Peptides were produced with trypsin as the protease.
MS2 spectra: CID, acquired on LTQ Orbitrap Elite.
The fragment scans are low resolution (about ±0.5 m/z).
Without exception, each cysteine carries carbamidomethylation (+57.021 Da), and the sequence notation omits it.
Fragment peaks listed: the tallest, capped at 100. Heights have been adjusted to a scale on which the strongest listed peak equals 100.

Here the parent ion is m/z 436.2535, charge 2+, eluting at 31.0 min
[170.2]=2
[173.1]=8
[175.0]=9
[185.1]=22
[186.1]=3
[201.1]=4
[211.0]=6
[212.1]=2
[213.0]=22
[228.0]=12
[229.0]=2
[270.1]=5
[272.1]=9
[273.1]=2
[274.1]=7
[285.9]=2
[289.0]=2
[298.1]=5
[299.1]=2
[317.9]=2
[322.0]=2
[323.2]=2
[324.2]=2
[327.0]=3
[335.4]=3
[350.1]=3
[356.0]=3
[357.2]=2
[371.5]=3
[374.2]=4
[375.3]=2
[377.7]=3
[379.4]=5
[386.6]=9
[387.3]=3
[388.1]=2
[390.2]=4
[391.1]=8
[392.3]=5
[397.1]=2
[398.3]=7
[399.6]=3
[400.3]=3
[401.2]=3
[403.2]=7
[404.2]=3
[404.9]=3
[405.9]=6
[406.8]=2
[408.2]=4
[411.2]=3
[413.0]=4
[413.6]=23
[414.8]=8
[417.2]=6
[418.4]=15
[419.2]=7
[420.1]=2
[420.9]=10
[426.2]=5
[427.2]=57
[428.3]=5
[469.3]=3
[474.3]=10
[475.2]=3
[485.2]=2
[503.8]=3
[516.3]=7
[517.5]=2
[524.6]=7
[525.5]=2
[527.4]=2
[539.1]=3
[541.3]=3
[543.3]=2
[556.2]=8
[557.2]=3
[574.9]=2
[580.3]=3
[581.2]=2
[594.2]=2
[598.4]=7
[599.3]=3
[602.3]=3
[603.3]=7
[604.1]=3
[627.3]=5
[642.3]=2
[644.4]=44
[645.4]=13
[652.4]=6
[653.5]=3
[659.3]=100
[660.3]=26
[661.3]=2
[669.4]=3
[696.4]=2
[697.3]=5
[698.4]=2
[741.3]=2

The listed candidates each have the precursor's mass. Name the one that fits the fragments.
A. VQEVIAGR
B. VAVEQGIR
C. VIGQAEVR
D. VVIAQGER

Selected: C, VIGQAEVR.

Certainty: near certain, 99%
Peak labels:
175.0 y1
274.1 y2
403.2 y3
474.3 y4
602.3 y5
659.3 y6
386.6 y7++
213.0 b2
270.1 b3
398.3 b4
469.3 b5
598.4 b6
697.3 b7
580.3 b6-H2O
185.1 a2
427.2 prec-H2O++
475.2 y4 isotope
599.3 b6 isotope
660.3 y6 isotope
698.4 b7 isotope